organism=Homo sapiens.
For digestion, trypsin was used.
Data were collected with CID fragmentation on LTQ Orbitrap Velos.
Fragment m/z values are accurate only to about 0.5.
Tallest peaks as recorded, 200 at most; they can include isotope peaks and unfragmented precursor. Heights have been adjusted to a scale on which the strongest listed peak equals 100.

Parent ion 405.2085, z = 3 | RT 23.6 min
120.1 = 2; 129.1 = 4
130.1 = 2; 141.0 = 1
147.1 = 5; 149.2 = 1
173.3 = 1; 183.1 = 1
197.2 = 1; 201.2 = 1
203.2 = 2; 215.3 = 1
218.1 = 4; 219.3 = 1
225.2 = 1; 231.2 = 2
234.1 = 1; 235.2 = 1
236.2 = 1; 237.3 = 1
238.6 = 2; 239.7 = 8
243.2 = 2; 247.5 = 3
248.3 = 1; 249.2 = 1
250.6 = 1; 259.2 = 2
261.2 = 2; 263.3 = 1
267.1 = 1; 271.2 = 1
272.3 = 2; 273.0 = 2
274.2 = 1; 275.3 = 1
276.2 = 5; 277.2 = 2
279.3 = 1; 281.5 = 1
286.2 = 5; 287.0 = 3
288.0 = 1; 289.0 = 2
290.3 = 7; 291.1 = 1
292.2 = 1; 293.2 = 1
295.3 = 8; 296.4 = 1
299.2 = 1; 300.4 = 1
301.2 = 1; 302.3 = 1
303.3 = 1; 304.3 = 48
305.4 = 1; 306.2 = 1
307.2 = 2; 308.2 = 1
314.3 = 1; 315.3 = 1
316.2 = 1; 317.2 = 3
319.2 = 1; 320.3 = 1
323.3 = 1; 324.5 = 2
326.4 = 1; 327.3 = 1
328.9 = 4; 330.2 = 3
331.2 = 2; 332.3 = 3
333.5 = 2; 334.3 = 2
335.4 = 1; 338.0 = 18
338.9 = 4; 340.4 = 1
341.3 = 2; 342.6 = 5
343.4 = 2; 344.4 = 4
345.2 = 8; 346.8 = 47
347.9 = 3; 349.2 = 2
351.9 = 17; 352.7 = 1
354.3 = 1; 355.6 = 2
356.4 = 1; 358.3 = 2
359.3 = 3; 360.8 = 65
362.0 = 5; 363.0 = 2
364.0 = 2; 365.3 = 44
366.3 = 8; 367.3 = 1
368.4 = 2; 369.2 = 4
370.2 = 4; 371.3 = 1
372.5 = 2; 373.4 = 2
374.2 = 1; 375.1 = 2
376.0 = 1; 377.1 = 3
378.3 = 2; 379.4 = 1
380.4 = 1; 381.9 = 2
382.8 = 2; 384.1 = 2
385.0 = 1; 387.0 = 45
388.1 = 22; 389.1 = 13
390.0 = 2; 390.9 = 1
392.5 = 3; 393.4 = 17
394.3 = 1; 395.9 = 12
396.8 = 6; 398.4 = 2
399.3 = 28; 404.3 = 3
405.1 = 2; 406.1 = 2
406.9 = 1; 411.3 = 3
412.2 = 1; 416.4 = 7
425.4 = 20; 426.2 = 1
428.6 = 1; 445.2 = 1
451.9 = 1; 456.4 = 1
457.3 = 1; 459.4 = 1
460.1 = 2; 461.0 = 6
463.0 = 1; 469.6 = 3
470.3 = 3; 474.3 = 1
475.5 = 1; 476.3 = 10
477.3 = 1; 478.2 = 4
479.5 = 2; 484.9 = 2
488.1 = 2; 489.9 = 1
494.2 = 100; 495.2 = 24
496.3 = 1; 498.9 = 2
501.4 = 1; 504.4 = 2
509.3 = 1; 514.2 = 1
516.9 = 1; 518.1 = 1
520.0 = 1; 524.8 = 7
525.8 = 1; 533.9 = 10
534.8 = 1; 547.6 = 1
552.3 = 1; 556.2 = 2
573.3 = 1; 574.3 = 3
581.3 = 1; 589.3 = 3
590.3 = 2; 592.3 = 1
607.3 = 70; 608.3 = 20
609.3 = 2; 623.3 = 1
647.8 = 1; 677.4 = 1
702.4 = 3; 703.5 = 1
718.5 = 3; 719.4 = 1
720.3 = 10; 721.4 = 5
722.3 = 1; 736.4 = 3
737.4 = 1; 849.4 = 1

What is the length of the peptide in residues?
Length: 10 residues.

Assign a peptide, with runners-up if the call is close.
{"FKSDELEFAK": 0.99}

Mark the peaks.
147.1 is y1, 218.1 is y2, 365.3 is y3, 494.2 is y4, 736.4 is y6, 533.9 is y9^2, 276.2 is b2, 478.2 is b4, 239.7 is b4^2, 720.3 is b6, 360.8 is b6^2, 425.4 is b7^2, 129.1 is y1-H2O, 476.3 is y4-H2O, 345.2 is b3-H2O, 351.9 is b6-H2O^2, 295.3 is b5-H2O^2 or y5-H2O^2, 304.3 is y5^2 or b5^2, 607.3 is b5 or y5, 399.3 is prec-H2O^3, 366.3 is y3 iso1, 477.3 is y4-H2O iso1, 495.2 is y4 iso1, 721.4 is b6 iso1, 737.4 is y6 iso1